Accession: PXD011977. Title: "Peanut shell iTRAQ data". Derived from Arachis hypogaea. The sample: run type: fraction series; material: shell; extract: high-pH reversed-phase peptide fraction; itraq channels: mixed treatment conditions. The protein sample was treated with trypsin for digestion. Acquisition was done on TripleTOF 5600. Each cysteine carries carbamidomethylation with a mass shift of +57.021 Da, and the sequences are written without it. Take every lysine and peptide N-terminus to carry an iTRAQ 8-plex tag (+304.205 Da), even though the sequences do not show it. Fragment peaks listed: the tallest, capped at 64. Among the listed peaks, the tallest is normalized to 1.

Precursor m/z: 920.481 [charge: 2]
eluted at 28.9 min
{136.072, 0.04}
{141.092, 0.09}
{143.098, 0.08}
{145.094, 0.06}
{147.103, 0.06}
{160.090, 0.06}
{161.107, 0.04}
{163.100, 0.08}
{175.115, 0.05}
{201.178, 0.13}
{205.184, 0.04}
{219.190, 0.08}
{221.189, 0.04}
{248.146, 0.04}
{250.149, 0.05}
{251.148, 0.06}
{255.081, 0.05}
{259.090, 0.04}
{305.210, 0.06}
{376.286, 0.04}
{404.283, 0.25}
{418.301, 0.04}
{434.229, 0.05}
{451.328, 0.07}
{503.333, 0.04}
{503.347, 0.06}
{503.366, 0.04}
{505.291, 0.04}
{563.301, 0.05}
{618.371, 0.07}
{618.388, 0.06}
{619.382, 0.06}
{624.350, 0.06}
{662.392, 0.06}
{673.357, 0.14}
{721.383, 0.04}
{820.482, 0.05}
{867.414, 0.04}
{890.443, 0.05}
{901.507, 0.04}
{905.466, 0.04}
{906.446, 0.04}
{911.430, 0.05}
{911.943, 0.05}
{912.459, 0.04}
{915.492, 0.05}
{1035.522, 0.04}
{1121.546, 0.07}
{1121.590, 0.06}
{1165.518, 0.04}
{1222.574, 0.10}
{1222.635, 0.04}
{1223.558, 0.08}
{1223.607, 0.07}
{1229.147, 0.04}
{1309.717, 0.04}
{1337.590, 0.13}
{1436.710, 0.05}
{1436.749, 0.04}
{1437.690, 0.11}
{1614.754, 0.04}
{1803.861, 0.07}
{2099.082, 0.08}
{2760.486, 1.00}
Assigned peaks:
- 1165.518: y10
- 1337.590: y12
- 404.283: b1
- 503.347: b2
- 618.371: b3
- 376.286: a1
- 911.943: p-NH3(2+)
- 305.210: intact tag
Top candidate: VVN(deam)GMWQTSGGWGR
Estimated probability: 30%
Could also be: VVTWCQRCDRR, 5%